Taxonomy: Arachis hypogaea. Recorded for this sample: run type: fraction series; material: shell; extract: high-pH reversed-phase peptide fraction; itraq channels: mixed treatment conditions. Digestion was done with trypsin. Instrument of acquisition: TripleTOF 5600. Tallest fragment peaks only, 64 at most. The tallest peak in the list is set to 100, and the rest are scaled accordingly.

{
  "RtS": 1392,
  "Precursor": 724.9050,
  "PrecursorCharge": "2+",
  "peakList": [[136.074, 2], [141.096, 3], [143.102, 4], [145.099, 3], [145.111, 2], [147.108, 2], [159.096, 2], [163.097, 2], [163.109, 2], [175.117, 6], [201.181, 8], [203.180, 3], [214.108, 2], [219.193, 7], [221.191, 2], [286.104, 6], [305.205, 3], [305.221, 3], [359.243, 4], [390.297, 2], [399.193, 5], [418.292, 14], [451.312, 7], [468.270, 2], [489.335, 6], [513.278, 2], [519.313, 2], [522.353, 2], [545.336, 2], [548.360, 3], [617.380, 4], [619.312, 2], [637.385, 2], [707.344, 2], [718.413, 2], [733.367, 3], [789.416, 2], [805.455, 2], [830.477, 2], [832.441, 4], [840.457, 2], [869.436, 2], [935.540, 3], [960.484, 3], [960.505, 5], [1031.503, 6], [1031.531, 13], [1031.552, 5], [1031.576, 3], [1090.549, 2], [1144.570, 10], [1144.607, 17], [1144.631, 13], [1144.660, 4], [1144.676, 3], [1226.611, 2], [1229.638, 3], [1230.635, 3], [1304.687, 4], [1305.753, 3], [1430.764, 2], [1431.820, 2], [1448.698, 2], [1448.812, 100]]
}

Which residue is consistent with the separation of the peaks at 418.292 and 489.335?
Taking the difference yields 71.043, in agreement with alanine (A), residue mass 71.037.

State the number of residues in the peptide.
10 residues in total.

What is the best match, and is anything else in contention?
[iTRAQ8plex]-LAQVNMELAR (confidence 99%)

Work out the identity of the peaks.
175.117 [y1 +R], 359.243 [y3 +LA], 619.312 [y5 +ME], 733.367 [y6 +N], 832.441 [y7 +V], 960.484 [y8 +Q], 1031.531 [y9 +A], 418.292 [b1 +[iTRAQ8plex]-L], 489.335 [b2 +A], 390.297 [a1], 1448.812 [parent]

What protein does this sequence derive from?
Superoxide dismutase copper chaperone (Ahy_A01g002728, A0A445ER89), residues 180 to 189 (shared; other genes: 1).

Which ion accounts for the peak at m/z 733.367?
mz=733.367; ion=y6; description=the last 6 residues (NMELAR), charge 1+